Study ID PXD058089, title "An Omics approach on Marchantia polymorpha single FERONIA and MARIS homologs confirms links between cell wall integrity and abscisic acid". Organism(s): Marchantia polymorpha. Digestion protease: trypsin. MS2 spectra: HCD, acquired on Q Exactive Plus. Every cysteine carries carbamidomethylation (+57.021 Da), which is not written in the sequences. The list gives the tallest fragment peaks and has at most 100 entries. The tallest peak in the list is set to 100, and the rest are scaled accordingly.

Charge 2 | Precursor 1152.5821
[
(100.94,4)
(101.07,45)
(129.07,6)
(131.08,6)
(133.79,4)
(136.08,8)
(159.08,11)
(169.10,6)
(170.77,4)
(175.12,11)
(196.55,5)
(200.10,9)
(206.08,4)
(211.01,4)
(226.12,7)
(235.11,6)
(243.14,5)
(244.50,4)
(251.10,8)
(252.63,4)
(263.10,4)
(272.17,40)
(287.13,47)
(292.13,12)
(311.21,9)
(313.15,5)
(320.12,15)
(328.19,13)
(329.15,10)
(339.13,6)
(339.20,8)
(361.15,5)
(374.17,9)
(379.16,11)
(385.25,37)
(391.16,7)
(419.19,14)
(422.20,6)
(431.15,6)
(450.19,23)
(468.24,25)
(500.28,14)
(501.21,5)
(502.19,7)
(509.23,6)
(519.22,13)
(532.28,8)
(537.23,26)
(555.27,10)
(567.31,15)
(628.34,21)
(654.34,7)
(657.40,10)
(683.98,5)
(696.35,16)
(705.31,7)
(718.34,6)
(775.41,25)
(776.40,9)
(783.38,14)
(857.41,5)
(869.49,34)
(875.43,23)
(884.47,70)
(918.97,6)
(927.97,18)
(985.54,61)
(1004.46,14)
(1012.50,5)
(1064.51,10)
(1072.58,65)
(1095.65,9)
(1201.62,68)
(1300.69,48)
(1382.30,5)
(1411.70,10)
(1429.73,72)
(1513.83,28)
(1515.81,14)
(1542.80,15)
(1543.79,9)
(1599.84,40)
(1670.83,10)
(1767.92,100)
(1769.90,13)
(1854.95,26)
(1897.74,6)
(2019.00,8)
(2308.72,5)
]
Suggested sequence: SAQYSPAGLEVESPIFQDLPR (0.99)
Mods: none
Intensity explained: 75%
Neutral mass: 2303.150 Da
Residues whose order the peaks leave open: S1-A2, P6-A7, P14-I15
What each peak is:
| m/z | ion |
|---|---|
| 101.07 | Imm-Q |
| 129.07 | int. AG |
| 131.08 | a2 |
| 136.08 | Imm-Y |
| 159.08 | b2 |
| 169.10 | int. PA |
| 175.12 | y1 |
| 200.10 | int. AQ |
| 226.12 | int. PAG |
| 251.10 | int. YS |
| 272.17 | y2 |
| 287.13 | b3 |
| 292.13 | int. QY |
| 313.15 | int. SPAG |
| 339.20 | int. PAGL |
| 361.15 | int. QYS-H2O |
| 379.16 | int. QYS |
| 385.25 | y3 |
| 391.16 | int. FQD |
| 419.19 | int. YSPA |
| 422.20 | a4 |
| 450.19 | b4 |
| 468.24 | int. PAGLE |
| 500.28 | y4 |
| 509.23 | a5 |
| 519.22 | b5-H2O |
| 537.23 | b5 |
| 567.31 | int. PAGLEV |
| 628.34 | y5 |
| 705.31 | b7 |
| 775.41 | y6 |
| 857.41 | b9-H2O |
| 875.43 | b9 |
| 884.47 | y16++ |
| 918.97 | y17-H2O++ |
| 927.97 | y17++ |
| 985.54 | y8 |
| 1004.46 | b10 |
| 1072.58 | y9 |
| 1201.62 | y10 |
| 1300.69 | y11 |
| 1411.70 | y12-H2O |
| 1429.73 | y12 |
| 1542.80 | y13 |
| 1599.84 | y14 |
| 1767.92 | y16 |
| 1854.95 | y17 |